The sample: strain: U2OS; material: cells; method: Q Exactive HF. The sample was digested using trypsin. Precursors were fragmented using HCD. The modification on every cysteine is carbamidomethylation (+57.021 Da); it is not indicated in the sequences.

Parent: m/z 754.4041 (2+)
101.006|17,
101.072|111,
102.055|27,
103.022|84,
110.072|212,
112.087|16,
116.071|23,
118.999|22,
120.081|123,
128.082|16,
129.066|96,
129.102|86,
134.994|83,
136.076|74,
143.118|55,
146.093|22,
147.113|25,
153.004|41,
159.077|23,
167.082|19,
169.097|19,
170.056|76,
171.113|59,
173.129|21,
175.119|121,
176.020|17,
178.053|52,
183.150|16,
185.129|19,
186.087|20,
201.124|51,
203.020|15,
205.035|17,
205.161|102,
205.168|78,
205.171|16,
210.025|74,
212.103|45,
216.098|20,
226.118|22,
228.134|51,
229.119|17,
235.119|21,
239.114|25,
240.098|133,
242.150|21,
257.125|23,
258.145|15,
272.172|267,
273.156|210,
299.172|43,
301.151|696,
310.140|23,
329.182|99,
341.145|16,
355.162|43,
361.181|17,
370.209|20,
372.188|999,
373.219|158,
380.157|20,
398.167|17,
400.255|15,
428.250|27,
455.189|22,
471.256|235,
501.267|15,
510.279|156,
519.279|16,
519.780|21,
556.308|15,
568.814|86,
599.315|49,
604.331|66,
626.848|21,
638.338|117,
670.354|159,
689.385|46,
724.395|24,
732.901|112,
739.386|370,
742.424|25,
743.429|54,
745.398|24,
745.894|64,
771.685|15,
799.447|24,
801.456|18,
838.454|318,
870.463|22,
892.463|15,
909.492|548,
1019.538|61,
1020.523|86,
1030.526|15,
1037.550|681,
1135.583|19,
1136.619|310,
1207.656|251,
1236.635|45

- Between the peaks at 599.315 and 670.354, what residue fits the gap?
  The distance between the peaks is 71.039, which fits the residue mass of alanine (A), 71.037.

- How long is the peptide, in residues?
  The peptide is 14 residues long.

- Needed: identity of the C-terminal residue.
  Residue: arginine (R).

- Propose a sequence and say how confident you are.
  (+43.01)-SGLAVQAVTQHTPR [99%]

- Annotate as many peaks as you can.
  175.119 y1 +R, 272.172 y2 +P, 373.219 y3 +T, 510.279 y4 +H, 638.338 y5 +Q, 739.386 y6 +T, 838.454 y7 +V, 909.492 y8 +A, 1037.550 y9 +Q, 519.279 y9^2, 1136.619 y10 +V, 568.814 y10^2, 1207.656 y11 +A, 604.331 y11^2, 689.385 y13^2 +GL, 301.151 b3 +(+43.01)-SGL, 372.188 b4 +A, 471.256 b5 +V, 599.315 b6 +Q, 670.354 b7 +A, 870.463 b9 +VT, 1135.583 b11 +QH, 1236.635 b12 +T, 892.463 y8-17, 1019.538 y9-18, 1020.523 y9-17, 170.056 b2-18, 273.156 a3, 745.398 p-18^2, 745.894 p-17^2, 143.118 int. GL-28, 171.113 int. GL, 173.129 int. VT-28, 185.129 int. LA, 201.124 int. VT, 228.134 int. VQ, 239.114 int. HT, 242.150 int. GLA, 299.172 int. AVQ, 329.182 int. VTQ, 370.209 int. AVQA, 101.072 Q immonium, 110.072 H immonium, 112.087 R-17 immonium

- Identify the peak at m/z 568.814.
  At m/z 568.814 the ion is y10^2, which denotes the last 10 residues (VQAVTQHTPR), charge 2+.

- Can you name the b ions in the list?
  b3, b4, b5, b6, b7, b9, b11 and b12.